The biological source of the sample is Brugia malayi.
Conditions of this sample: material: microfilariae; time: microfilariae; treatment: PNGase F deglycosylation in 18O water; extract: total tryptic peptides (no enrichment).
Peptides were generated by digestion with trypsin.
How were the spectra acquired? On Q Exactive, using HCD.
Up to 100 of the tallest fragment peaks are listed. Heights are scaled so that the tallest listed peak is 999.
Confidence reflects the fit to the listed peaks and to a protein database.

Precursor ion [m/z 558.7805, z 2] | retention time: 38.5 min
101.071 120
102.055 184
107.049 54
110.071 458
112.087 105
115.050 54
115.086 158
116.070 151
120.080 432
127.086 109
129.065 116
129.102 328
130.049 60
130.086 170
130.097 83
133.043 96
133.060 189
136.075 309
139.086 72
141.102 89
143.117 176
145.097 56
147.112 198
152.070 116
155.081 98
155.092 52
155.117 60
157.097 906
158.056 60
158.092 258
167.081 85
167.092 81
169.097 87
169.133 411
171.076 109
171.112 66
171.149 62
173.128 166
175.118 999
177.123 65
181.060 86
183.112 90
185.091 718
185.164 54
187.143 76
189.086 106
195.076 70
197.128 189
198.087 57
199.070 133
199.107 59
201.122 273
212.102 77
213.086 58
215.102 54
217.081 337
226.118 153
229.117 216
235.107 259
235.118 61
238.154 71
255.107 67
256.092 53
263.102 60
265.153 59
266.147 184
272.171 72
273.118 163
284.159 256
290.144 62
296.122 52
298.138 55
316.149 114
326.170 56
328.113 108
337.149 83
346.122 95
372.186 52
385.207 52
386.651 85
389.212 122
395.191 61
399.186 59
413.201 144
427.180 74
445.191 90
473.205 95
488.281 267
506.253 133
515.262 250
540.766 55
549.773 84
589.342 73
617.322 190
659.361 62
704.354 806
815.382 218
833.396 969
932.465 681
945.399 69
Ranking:
1. SPVESEVVDR [0.99]
Mods: none
Chemical formula: C46H77N13O19
Monoisotopic mass: 1115.5459 Da
Mass error: +0.5 ppm
Fragment assignments: Imm-E = 102.06 | Imm-R-NH3 = 112.09 | a2+ = 157.10 | y1-NH3+ = 158.09 | b2-H2O+ = 167.08 | int(PV-CO) = 169.13 | y1+ = 175.12 | b2+ = 185.09 | int(ES-CO) = 189.09 | int(PV) = 197.13 | int(ES-H2O) = 199.07 | int(VE-CO) = 201.12 | int(VD) = 215.10 | int(ES) = 217.08 | int(VE) = 229.12 | b3-H2O+ = 266.15 | y2-NH3+ = 273.12 | b3+ = 284.16 | y2+ = 290.14 | int(VES-H2O) = 298.14 | int(VES) = 316.15 | int(PVE) = 326.17 | int(ESE-H2O) = 328.11 | int(ESE) = 346.12 | y3-NH3+ = 372.19 | a4+ = 385.21 | y3+ = 389.21 | b4-H2O+ = 395.19 | b4+ = 413.20 | int(VESE) = 445.19 | y4+ = 488.28 | y9-H2O++ = 506.25 | y9++ = 515.26 | precursor-H2O++ = 549.77 | y5+ = 617.32 | y6+ = 704.35 | y7-H2O+ = 815.38 | y7+ = 833.40 | y8+ = 932.47